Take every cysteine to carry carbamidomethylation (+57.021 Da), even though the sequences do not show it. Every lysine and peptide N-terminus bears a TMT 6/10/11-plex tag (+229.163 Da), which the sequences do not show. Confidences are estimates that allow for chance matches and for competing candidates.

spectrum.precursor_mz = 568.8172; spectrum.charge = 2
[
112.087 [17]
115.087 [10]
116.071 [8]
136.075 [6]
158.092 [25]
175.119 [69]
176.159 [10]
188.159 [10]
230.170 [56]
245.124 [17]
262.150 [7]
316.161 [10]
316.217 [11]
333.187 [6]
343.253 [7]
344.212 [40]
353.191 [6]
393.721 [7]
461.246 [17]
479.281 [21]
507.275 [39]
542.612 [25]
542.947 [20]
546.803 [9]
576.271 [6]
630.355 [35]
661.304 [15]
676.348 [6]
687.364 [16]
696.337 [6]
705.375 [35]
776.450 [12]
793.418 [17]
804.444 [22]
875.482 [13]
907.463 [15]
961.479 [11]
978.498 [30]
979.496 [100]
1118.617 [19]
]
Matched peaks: 112.087 [immonium R-NH3], 136.075 [immonium Y], 158.092 [y1-NH3+], 175.119 [y1+], 230.170 [intact tag], 245.124 [y2-NH3+], 262.150 [y2+], 316.161 [y3-NH3+], 316.217 [a1+], 333.187 [y3+], 344.212 [b1+], 479.281 [a2+], 507.275 [b2+], 630.355 [y6+], 687.364 [b4-H2O+], 705.375 [b4+], 776.450 [a5+], 793.418 [y7+], 804.444 [b5+], 875.482 [b6+]
First choice: NYPTVASR (0.99)
Modified residues: only the fixed ones
Elemental formula: C47[13C]4H82N13[15N]O15
Mass error: +0.9 ppm
Bond coverage: 6 of 7
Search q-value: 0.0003
Organism: Nematostella vectensis
Order taken from the database: P3-T4

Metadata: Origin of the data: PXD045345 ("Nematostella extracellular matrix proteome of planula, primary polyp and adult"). organism=Nematostella vectensis. The sample: material: decellularized mesoglea (extracellular matrix). Digest: trypsin. Spectra from Q Exactive.